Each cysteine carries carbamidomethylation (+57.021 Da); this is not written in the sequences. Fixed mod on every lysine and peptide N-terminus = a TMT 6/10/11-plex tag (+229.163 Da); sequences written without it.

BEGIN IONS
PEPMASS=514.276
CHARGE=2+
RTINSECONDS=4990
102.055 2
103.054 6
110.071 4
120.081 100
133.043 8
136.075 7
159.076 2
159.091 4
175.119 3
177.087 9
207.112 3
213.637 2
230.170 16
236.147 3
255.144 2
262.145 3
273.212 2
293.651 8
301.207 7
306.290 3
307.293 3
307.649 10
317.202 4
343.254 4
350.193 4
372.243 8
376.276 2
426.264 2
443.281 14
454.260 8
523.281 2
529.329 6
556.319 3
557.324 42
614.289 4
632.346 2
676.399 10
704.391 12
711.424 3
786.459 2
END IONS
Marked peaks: y2 at 177.087, b1 at 301.207, b2 at 372.243, b3 at 443.281, b4 at 557.324, b5 at 704.391, y2-H2O at 159.076, a1 at 273.212, a4 at 529.329, a5 at 676.399, immonium F at 120.081, intact tag at 230.170
Peptide: AAANFFSA, 0.99
Mods: only the fixed ones
Formula: C45[13C]4H71N10[15N]O13
Calculated monoisotopic mass: 1026.5337 Da
Matched intensity: 67%
Bond coverage: 6 of 7
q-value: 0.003
Observed mass: 1026.537 Da
Specificity: one end was not made by the enzyme

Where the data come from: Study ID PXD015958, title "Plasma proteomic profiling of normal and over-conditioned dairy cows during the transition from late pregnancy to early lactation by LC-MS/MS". The biological material was derived from Bos taurus. The sample: strain: Holstein; material: blood plasma. The proteins were cleaved with trypsin. Note that the instrument was Q Exactive Plus.